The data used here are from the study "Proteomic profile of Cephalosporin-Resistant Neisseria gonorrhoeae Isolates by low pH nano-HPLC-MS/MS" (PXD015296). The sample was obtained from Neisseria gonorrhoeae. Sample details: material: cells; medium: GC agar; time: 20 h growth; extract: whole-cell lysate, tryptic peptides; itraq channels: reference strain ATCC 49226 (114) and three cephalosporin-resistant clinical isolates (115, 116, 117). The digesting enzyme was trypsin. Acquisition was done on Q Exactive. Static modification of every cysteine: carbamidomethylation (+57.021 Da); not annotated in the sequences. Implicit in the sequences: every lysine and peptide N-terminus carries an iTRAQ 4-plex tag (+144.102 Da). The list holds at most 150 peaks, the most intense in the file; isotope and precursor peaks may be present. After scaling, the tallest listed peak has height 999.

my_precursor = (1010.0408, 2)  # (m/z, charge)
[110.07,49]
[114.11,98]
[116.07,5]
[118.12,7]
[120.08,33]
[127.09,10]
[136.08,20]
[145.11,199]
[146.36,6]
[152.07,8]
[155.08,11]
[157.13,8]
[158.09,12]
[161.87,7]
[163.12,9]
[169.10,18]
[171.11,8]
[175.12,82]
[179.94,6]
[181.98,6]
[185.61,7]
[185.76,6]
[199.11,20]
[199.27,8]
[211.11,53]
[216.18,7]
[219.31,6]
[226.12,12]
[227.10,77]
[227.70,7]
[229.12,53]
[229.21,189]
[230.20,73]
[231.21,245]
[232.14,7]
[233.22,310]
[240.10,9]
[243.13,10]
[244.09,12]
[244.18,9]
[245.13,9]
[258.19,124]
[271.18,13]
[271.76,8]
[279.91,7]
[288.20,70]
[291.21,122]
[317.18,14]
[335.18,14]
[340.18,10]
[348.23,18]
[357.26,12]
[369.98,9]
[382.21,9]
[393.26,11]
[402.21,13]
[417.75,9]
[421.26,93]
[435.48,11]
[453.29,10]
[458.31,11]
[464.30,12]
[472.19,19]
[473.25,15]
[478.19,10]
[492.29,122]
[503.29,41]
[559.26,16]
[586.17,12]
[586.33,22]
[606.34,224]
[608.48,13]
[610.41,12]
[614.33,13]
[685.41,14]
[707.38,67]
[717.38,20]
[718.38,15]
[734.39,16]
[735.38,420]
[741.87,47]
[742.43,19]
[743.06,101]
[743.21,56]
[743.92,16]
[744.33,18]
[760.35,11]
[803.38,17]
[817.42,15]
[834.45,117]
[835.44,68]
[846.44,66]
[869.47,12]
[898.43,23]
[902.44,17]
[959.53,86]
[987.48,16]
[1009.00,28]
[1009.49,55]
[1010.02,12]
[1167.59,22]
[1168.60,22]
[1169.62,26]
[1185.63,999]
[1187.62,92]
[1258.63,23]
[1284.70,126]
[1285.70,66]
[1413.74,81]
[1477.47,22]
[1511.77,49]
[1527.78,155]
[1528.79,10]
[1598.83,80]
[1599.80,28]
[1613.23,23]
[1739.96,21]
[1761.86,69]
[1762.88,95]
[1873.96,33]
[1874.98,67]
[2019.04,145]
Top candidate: LYANEVPEIAGGMLEIR
Conf.: 99%
Modified residues: only the fixed ones | Elemental formula: C87[13C]3H147N22[15N]O27S | Theoretical neutral mass: 2018.0628 Da | Share of listed intensity explained: 59% | Bond coverage: 10 of 16 | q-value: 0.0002 | Observed mass: 2018.067 Da | Residues whose order the peaks leave open: P7-E8, A10-E15
Fragment matches: 1185.63: y11+, 735.38: b5+, 606.34: b4+, 145.11: whole tag, 1527.78: y14+, 1284.70: y12+, 258.19: b1+, 492.29: b3+, 834.45: b6+, 114.11: tag reporter, 1762.88: y16+ isotope, 421.26: b2+, 959.53: y9+, 175.12: y1+, 1413.74: y13+, 1598.83: y15+, 227.10: internal-PE, 230.20: a1+, 288.20: y2+, 1761.86: y16+, 707.38: y13++, 846.44: y8+, 229.12: internal-EV, 211.11: internal-EV-H2O, 1168.60: y11-NH3+, 136.08: Imm-Y, 717.38: b5-H2O+, 199.11: internal-PE-CO, 718.38: b5-H2O+ isotope, 817.42: b6-NH3+, 271.18: y2-NH3+, 244.09: internal-NE, 464.30: a3+, 158.09: y1-NH3+, 393.26: a2+, 340.18: internal-PEI, 1528.79: y14+ isotope, 243.13: internal-EI, 478.19: internal-YANE